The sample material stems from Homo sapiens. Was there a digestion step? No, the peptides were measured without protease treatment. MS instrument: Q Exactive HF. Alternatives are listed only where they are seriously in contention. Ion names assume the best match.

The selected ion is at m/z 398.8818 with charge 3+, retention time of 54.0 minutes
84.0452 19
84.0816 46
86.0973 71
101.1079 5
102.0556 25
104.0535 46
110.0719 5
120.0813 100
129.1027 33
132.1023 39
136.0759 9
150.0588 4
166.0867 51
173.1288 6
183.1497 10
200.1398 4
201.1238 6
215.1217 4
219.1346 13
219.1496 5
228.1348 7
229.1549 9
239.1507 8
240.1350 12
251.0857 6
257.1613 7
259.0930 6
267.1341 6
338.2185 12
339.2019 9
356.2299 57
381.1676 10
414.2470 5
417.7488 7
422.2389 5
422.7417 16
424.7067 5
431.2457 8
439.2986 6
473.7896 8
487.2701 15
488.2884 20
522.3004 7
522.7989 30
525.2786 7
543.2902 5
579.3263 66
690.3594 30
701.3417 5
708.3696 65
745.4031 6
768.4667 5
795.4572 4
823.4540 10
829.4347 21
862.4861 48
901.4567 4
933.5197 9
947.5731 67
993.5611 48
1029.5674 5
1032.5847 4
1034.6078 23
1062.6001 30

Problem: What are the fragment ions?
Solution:
- 166.09: y1 +F
- 267.13: y2 +T
- 522.30: y4 +RV
- 579.33: y5 +G
- 708.37: y6 +E
- 257.16: b2 +KQ
- 356.23: b3 +V
- 487.27: b4 +M
- 829.43: b7 +EGR
- 690.36: y6-18
- 239.15: b2-18
- 240.14: b2-17
- 338.22: b3-18
- 339.20: b3-17
- 101.11: a1
- 173.13: VT-28 internal
- 200.14: QV-28 internal
- 201.12: VT internal
- 228.13: QV internal
- 414.25: GRVT internal
- 84.05: immonium E-18
- 84.08: immonium K-17
- 102.06: immonium E
- 104.05: immonium M
- 120.08: immonium F

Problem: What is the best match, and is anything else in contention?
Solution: KQVMEGRVTF [99%]

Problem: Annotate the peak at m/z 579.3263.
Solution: m/z 579.3263 represents y5, namely the last 5 residues (GRVTF), charge 1+.

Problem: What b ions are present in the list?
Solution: b2, b3, b4 and b7.

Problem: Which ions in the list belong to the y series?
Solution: y1, y2, y4, y5 and y6.

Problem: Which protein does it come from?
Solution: ADP-ribosylation factor-binding protein GGA2 (GGA2, Q9UJY4), residues 311 to 320.